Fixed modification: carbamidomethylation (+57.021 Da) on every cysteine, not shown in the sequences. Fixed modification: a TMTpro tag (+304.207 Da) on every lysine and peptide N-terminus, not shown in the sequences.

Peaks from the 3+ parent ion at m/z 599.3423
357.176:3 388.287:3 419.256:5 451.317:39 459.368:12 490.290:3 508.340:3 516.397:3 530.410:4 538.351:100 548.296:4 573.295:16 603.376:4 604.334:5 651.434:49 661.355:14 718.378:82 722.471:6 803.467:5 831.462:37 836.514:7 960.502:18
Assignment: NAGGGGLENALSK [99%]
Mods: only the fixed ones | Molecular formula: C64[13C]14H132N18[15N]4O25 | Calculated monoisotopic mass: 1795.0085 Da | Precursor mass error: -1.9 ppm | Share of listed intensity explained: 89% | Bonds covered: 11 of 12 | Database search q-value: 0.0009 | Protein match: Immunity-related GTPase family Q protein (IRGQ, Q8WZA9) | Species: Homo sapiens | Order not shown by the fragments: none
Peak assignments: [(451.317, "y1"), (538.351, "y2"), (651.434, "y3"), (722.471, "y4"), (836.514, "y5"), (419.256, "b1"), (490.290, "b2"), (604.334, "b4"), (661.355, "b5"), (718.378, "b6"), (831.462, "b7"), (960.502, "b8"), (803.467, "a7"), (357.176, "internal LEN")]

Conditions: This one is from Homo sapiens. The study asks how cancer-associated fibroblasts make EML4-ALK-driven non-small cell lung cancer cells resistant to ALK kinase inhibitors. Cell-type-specific labelling with amino acid precursors (CTAP) was combined with TMTpro 16-plex expression proteomics to compare cancer cells in monoculture and in coculture with fibroblasts, treated with vehicle (DMSO) or an ALK inhibitor, with 4 replicates each. All runs here are high-pH fractions of one multiplexed pool. Conditions of this sample: run type: fraction series; extract: whole proteome (no phospho-enrichment); tmt channels: vehicle (DMSO) or ALK inhibitor (AL1), monoculture or coculture with fibroblasts, 4 replicates each; fraction: 15. The peptides result from digestion with trypsin. Note that the instrument was Q Exactive.